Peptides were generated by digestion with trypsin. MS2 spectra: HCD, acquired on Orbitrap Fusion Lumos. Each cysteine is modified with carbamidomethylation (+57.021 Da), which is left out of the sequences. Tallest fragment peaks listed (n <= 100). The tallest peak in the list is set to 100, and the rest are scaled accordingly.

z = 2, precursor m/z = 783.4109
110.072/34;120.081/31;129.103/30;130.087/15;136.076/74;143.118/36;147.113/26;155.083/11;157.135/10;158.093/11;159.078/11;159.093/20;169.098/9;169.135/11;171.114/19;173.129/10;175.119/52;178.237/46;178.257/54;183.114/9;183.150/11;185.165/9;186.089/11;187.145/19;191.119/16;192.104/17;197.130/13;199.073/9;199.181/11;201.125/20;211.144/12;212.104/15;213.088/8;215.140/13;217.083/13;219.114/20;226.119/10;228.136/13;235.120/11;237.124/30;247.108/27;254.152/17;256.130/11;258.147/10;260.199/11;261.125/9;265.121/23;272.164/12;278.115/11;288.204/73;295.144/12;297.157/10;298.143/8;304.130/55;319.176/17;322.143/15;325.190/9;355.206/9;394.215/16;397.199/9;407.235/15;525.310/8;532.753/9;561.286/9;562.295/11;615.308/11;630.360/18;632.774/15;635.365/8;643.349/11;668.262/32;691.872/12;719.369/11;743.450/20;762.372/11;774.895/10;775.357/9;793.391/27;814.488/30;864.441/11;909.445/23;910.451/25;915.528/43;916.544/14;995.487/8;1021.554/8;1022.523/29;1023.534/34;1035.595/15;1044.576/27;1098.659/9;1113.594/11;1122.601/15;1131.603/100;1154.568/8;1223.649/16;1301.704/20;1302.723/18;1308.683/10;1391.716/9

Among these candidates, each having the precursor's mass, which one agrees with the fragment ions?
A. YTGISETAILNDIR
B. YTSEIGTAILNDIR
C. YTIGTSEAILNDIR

A. Matched fragment ions of the b and y series: 12 for A, 9 for B and 9 for C.

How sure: 99%
Identified fragments: immonium Y = 136.08, y1-NH3 = 158.09, y1 = 175.12, a2 = 237.12, b2-H2O = 247.11, internal-TGI-H2O = 254.15, internal-GIS = 258.15, b2 = 265.12, internal-TGI = 272.16, y2 = 288.20, b3-H2O = 304.13, b3 = 322.14, y5 = 630.36, y6 = 743.45, parent-NH3^2 = 774.90, y7 = 814.49, y8 = 915.53, y9 = 1044.58, y10-H2O = 1113.59, y10 = 1131.60, y12 = 1301.70, b13 = 1391.72